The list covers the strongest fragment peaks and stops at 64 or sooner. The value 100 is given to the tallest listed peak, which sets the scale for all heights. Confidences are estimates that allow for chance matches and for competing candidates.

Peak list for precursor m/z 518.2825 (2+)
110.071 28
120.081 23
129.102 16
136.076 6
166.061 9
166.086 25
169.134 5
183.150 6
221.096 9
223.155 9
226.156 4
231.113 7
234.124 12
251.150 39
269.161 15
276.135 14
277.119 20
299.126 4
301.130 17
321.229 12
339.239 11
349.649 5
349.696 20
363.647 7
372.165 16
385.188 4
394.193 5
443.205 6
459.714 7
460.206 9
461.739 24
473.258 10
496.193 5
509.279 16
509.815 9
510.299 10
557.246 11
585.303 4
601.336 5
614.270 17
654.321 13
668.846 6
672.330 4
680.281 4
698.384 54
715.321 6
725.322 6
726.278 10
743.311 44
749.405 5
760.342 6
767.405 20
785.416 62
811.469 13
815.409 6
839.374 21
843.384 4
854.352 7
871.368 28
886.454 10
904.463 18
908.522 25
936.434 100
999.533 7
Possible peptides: {"HLLSTSQHL": "more likely than not, 65%", "IHSTSLQHI": "less likely, 25%"}
Assigned peaks (first sequence): [(269.161, "y2"), (585.303, "y5"), (672.330, "y6"), (785.416, "y7"), (251.150, "b2"), (767.405, "b7"), (904.463, "b8"), (654.321, "y6-H2O"), (886.454, "b8-H2O"), (223.155, "a2"), (509.279, "precursor-H2O++"), (110.071, "Imm-H")]
Likely also present: YHAANGEQF, charge 2, m/z 518.73; its peaks: y1 166.086, b2 301.130, b3 372.165, b4 443.205, b5 557.246, b6 614.270, b7 743.311, b8 871.368

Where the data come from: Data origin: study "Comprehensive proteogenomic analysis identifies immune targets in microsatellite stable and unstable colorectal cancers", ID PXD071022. Sample from Homo sapiens. Sample details: material: primary tumor tissue (colon); clinical group: colorectal adenocarcinoma; extract: HLA class I peptides (W6/32 immunoprecipitation). A protease was not used on the sample before the peptides were measured. MS used: Orbitrap Ascend.